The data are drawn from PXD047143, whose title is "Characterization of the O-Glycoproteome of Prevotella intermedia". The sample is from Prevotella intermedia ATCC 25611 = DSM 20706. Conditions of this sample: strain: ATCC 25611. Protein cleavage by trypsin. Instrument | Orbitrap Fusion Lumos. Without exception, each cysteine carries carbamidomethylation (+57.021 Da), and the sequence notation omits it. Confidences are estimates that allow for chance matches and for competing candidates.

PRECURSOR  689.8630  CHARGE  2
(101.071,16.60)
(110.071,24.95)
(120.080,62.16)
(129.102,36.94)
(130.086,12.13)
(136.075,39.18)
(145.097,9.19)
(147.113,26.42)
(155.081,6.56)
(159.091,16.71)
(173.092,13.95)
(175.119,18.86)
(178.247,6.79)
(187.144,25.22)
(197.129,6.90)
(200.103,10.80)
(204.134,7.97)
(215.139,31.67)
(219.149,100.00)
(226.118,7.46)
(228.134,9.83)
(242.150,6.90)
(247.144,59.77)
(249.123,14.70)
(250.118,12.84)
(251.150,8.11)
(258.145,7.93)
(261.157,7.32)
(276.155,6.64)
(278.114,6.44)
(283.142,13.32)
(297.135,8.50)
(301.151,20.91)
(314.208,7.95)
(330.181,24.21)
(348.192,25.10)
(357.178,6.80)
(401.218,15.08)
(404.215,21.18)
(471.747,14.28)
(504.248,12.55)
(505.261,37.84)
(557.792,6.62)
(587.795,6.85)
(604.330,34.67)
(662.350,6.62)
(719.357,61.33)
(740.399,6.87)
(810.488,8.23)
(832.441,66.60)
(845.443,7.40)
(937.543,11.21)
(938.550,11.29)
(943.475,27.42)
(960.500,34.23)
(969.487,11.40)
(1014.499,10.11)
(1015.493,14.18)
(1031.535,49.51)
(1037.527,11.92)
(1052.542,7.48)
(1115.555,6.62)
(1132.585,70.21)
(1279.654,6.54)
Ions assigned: none
ID: unidentified
Observed mass: 1377.711 Da